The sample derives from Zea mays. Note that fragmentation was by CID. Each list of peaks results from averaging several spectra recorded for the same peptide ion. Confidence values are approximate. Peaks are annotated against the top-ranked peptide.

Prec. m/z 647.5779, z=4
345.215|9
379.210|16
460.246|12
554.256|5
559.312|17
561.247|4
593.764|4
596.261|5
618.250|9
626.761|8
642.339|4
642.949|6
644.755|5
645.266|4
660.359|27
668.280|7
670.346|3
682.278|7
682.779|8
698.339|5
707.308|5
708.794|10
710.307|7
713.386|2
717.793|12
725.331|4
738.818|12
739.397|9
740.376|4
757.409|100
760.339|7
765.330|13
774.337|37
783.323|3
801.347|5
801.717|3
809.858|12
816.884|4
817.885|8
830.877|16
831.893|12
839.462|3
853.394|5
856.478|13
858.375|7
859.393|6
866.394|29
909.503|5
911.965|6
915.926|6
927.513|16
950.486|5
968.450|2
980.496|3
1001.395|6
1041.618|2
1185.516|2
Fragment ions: 345.215 [y3 +AVR], 460.246 [y4 +D], 559.312 [y5 +V], 660.359 [y6 +T], 757.409 [y7 +P], 379.210 [y7 2+], 856.478 [y8 +V], 927.513 [y9 +A], 911.965 [y17 2+], 980.496 [y18 2+ +H], 801.717 [y23 3+], 1185.516 [b12], 710.307 [b14 2+ +FS], 774.337 [b15 2+ +Q], 830.877 [b16 2+ +L], 554.256 [b16 3+], 866.394 [b17 2+ +A], 915.926 [b18 2+ +V], 739.397 [y7-H2O], 740.376 [y7-NH3], 909.503 [y9-H2O]
Interpretation: IAGDVGDHPDAHFSQLAVPTVDAVR
Confidence in the match: 0.99
Modified residues: none; Molecular formula: C113H175N33O37; Explained intensity: 60%; Bonds covered: 13 of 24; Residues the ladder does not order: I1-A2, G3-D7, P9-H12, F13-S14, A23-R25